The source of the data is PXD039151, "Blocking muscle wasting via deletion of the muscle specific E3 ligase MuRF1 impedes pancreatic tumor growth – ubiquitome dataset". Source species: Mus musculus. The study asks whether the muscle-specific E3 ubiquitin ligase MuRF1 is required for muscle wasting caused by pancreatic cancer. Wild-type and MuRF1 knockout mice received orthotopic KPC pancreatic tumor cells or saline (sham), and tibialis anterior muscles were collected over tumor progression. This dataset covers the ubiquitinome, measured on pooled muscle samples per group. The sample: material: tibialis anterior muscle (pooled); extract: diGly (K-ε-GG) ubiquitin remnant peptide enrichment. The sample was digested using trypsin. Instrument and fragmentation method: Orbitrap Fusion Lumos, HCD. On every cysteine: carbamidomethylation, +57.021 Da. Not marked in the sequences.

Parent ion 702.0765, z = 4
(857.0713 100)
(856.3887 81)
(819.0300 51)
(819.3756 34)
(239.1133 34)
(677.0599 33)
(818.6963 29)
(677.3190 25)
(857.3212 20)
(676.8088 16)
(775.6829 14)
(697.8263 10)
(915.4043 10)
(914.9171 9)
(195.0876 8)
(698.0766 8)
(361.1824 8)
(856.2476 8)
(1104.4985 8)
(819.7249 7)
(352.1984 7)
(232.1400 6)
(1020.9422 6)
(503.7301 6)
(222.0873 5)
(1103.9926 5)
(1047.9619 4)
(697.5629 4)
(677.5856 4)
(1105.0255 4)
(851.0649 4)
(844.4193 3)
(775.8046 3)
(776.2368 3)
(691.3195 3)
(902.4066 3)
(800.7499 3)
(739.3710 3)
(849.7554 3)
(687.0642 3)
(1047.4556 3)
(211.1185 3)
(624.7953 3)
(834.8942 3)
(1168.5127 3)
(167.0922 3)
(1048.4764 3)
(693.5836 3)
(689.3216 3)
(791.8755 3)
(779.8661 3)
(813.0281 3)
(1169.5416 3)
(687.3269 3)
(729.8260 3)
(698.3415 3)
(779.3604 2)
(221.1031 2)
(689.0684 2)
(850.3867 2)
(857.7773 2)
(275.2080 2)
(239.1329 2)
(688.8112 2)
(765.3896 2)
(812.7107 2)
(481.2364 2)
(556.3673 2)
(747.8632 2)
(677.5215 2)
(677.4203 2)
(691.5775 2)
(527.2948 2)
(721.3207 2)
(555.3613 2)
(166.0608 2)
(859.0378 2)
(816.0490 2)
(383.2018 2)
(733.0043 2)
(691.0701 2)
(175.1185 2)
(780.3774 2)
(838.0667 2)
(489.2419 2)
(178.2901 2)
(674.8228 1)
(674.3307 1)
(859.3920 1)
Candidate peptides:
#1 THIEQRPDCSSFVIESAERSDEGR (secure)
PTMs: only the fixed ones; Molecular formula: C114H181N37O44S; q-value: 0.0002; Protein: Myosin-binding protein C, fast-type (Mybpc2, Q5XKE0); Protein positions: 587-610
Identified fragments: 175.1185: y1+ | 211.1185: a2+ | 221.1031: b2-H2O+ | 232.1400: y2+ | 239.1133: b2+ | 352.1984: b3+ | 361.1824: y3+ | 383.2018: b6++ | 481.2364: b4+ | 489.2419: b8++ | 503.7301: y9++ | 527.2948: internal IEQR | 624.7953: y11++ | 674.3307: y12++ | 676.8088: y23++++ | 677.0599: y23++++ M+1 | 697.5629: prec-H2O++++ | 697.8263: prec-NH3++++ | 698.0766: prec-NH3++++ M+1 | 721.3207: b12-NH3++ | 729.8260: b12++ | 733.0043: y19+++ | 747.8632: y13++ | 765.3896: b6+ | 775.6829: y20+++ | 779.3604: b13++ | 779.8661: b13++ M+1 | 818.6963: y21+++ | 819.0300: y21+++ M+1 | 834.8942: y15++ | 856.3887: y22+++ | 902.4066: y8-NH3+ | 914.9171: y16++ | 1020.9422: y18++